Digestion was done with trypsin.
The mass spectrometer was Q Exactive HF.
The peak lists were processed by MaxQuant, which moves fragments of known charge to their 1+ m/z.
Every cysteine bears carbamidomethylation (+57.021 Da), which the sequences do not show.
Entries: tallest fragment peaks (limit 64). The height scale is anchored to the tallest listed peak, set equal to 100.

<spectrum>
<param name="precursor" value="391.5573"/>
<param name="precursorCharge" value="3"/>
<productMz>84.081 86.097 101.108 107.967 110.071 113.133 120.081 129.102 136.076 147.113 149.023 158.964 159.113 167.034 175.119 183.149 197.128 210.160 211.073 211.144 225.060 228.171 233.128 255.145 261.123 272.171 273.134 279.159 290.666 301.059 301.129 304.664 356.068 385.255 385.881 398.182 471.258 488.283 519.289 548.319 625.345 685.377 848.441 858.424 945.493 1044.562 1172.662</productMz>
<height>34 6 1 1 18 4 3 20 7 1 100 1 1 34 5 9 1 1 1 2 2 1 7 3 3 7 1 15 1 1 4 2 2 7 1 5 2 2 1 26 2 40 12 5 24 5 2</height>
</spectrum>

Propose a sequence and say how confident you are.
KVPYHYLPR
Confidence: 99%
Could also be: none

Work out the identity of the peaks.
84.081 is Imm-K-17 | 86.097 is Imm-L/I | 101.108 is a1 | 110.071 is Imm-H | 136.076 is Imm-Y | 175.119 is y1 | 197.128 is internal-VP | 210.160 is b2-18 | 211.144 is b2-17 | 228.171 is b2 | 233.128 is internal-PY-28 | 255.145 is y2-17 | 261.123 is internal-PY | 272.171 is y2 | 273.134 is internal-YH-28 | 301.129 is internal-YH | 304.664 is b5-17^2 | 385.255 is y3 | 385.881 is precursor-17^3 | 398.182 is internal-PYH | 471.258 is b4-17 | 488.283 is b4 | 548.319 is y4 | 625.345 is b5 | 685.377 is y5 | 848.441 is y6 | 945.493 is y7 | 1044.562 is y8 | 1172.662 is precursor

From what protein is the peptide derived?
Putative Amino acid transporter, APC family (NCAV_1655, A0A2K5AT36), residues 535 to 543.

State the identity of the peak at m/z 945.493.
At m/z 945.493: y7, corresponding to the last 7 residues (PYHYLPR), charge 1+.

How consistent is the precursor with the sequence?
Since the calculated m/z is 391.5573, the error works out to -0.1 ppm.